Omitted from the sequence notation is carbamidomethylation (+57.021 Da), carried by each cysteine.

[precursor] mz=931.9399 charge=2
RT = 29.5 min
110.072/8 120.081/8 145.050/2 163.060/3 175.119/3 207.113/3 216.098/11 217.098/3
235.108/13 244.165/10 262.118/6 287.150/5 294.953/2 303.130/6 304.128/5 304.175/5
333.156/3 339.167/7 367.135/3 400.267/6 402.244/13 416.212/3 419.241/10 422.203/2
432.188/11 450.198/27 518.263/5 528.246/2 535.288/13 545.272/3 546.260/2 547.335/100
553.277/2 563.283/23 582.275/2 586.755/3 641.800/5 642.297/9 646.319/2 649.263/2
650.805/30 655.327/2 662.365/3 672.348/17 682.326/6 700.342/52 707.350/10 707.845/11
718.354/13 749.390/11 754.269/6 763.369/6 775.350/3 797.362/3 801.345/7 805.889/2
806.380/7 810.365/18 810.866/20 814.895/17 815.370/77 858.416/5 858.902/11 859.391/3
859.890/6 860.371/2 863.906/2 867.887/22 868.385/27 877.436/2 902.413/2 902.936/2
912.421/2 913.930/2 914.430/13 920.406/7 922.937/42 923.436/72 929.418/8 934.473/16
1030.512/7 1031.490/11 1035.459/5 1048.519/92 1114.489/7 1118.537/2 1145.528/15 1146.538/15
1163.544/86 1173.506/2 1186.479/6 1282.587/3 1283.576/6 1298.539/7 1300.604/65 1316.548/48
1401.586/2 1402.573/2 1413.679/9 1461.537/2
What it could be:
#1 FSSQIHN[Deamidated]NGQSDFRPK - confident, 99%
Modifications: deamidation on N7
Elemental formula: C80H119N25O27
Precursor mass error: -2.9 ppm
Explained intensity: 82%
Bond coverage: 12 of 15
Protein: Lysyl oxidase homolog 2 (LOXL2, Q9Y4K0)
Protein's organism: Homo sapiens
Neutral mass: 1861.865 Da
Peaks accounted for:
ion	m/z
y2	244.165
y3	400.267
y4	547.335
y5	662.365
y6	749.390
y8	934.473
y9	1048.519
y10	1163.544
y10^2	582.275
y11	1300.604
y11^2	650.805
y12	1413.679
y12^2	707.350
y14^2	814.895
y15^2	858.416
b2	235.108
b4	450.198
b5	563.283
b6	700.342
b7	815.370
b8	929.418
b10	1114.489
b12	1316.548
b14^2	810.365
y9-18	1030.512
y9-17	1031.490
y10-18	1145.528
y11-18	1282.587
y11-17	1283.576
y11-18^2	641.800
y11-17^2	642.297
y14-18^2	805.889
y14-17^2	806.380
b2-18	217.098
b3-18	304.128
b4-18	432.188
b5-18	545.272
b5-17	546.260
b6-18	682.326
b7-18	797.362
b12-18	1298.539
a2	207.113
a4	422.203
a5	535.288
a6	672.348
parent-18^2	922.937
parent-17^2	923.436
int SQ	216.098
int SSQ	303.130
int FR	304.175
int HN[Deamidated]N	367.135
int SSQI	416.212
Imm-H	110.072
Imm-F	120.081
y12^2 iso1	707.845
b14^2 iso1	810.866
y10-18 iso1	1146.538

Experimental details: Sample from Homo sapiens. Digestion: trypsin. Fragmentation technique: HCD.